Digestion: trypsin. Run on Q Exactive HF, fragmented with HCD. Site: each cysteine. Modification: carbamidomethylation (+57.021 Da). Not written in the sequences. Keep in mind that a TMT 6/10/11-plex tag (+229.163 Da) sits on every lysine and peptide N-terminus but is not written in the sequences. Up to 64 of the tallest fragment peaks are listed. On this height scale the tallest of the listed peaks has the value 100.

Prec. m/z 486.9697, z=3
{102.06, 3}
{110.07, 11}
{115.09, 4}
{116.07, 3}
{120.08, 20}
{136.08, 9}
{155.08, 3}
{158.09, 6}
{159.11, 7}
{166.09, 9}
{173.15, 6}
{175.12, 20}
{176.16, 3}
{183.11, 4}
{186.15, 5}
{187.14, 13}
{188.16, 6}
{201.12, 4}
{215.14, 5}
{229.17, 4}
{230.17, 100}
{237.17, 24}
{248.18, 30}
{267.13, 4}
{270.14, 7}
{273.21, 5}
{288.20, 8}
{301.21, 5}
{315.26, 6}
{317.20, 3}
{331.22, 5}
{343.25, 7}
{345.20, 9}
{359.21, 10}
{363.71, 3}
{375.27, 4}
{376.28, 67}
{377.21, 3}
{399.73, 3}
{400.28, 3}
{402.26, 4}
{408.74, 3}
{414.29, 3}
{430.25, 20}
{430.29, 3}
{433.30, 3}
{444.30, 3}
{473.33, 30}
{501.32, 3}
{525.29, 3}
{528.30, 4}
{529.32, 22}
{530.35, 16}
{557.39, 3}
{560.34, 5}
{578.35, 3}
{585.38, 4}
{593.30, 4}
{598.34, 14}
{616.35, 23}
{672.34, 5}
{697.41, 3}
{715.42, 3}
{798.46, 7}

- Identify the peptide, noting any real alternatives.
  EAVSVTLGPK (0.99)

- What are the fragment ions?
  376.28 y_1; 473.33 y_2; 237.17 y_2^2; 530.35 y_3; 359.21 b_1; 430.25 b_2; 529.32 b_3; 616.35 b_4; 715.42 b_5; 598.34 b_4-18; 697.41 b_5-18; 798.46 b_6-18; 331.22 a_1; 402.26 a_2; 501.32 a_3; 102.06 imm(E); 230.17 tag ion

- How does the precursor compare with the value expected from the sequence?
  With a calculated m/z of 486.9693, the error comes to +0.9 ppm.

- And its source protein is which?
  Chaperonin GroEL, chloroplastic (groEL, Q4G3D5), residues 25 to 34.